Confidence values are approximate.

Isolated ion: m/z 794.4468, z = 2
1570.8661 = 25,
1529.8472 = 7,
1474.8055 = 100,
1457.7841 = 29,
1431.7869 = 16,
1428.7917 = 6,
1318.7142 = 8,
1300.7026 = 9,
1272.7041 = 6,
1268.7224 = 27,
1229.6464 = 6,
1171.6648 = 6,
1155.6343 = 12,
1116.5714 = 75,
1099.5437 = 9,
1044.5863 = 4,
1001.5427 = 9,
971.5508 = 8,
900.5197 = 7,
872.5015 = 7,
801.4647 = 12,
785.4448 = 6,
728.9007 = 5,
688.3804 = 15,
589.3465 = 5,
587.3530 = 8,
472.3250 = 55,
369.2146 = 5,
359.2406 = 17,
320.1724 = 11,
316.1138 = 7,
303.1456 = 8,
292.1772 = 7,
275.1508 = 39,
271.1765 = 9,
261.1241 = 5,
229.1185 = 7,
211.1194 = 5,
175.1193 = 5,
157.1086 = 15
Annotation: 1116.57 b10 | 472.33 y4 | 1268.72 y12 | 359.24 y3 | 1431.79 y13 | 688.38 b6 | 801.46 b7 | 320.17 b2 | 1099.54 b10-NH3 | 1001.54 b9 | 1300.70 b12 | 271.18 y2-NH3 | 303.15 b2-NH3 | 971.55 y9 | 587.35 y5 | 292.18 a2 | 900.52 y8 | 316.11 internal-AED | 872.50 b8 | 229.12 internal-DI | 1229.65 b11 | 785.44 p-H2O²⁺ | 1272.70 a12 | 1171.66 y11 | 369.21 internal-PSLA | 728.90 b13²⁺ | 261.12 internal-YP
First choice: RYPSLAIAEDIARL 0.99
Modifications: none; Chemical formula: C71H118N20O21; Calculated mass: 1586.8780 Da; Share of listed intensity explained: 58%; Bonds covered: 12 of 13; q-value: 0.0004; Protein match: Vitellogenin-6 (vit-6, P18948); Neutral mass: 1586.879 Da

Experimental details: Sample from Caenorhabditis elegans. Conditions of this sample: strain: syp-4::ha(ie29); gfp::cosa-1(meIs8); genotype: HA-tagged SYP-4, GFP-tagged COSA-1; material: meiotic nuclei from germline; time: young adult (48 hours after L1); medium: peptone-enriched nematode growth medium with E. coli OP50; treatment: bait: anti-HA antibody (SYP-4::HA); extract: anti-HA immunoprecipitation, in-gel digestion. Protease: chymotrypsin.